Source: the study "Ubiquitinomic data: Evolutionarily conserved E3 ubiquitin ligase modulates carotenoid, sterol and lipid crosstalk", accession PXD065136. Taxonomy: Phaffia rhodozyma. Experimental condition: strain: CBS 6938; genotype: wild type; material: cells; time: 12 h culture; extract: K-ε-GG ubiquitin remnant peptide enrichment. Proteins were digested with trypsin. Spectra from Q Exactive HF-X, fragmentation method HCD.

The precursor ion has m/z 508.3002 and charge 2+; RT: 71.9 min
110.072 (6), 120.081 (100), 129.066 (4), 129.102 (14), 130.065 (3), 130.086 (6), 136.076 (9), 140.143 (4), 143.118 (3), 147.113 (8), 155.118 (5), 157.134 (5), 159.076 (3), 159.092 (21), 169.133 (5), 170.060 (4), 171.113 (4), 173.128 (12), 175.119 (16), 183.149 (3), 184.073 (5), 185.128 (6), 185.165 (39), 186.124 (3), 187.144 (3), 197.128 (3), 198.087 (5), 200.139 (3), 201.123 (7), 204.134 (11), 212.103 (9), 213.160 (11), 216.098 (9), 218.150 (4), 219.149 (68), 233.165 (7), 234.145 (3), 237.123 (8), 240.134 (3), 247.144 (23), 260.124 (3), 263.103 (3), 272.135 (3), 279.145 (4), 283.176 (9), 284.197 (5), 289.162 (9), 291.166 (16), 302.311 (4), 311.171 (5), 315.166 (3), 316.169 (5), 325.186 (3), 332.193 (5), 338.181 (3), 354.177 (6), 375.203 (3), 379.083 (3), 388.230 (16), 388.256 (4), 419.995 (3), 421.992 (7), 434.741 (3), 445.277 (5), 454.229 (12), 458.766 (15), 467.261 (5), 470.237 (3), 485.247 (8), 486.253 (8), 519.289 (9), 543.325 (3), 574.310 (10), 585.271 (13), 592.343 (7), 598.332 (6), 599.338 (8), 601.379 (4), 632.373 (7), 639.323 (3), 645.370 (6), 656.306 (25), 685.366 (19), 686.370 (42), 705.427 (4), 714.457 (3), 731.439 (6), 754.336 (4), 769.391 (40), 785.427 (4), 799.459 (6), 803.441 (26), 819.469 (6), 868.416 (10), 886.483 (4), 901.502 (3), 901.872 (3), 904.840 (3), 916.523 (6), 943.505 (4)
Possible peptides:
- VLGTWAGLAK 99%
PTMs: none
Intensity explained: 21%
Organism: Phaffia rhodozyma
Precursor neutral mass: 1014.586 Da
Fragment assignments:
| m/z | ion |
|---|---|
| 129.102 | y1-18 |
| 130.086 | y1-17 |
| 147.113 | y1 |
| 159.092 | imm W |
| 185.165 | a2 |
| 200.139 | y2-18 |
| 201.123 | y2-17 |
| 213.160 | b2 |
| 218.150 | y2 |
| 388.256 | y4 |
| 458.766 | y9^2 |
| 645.370 | y6 |
| 685.366 | b7 |
| 785.427 | y8-18 |
| 803.441 | y8 |
| 916.523 | y9 |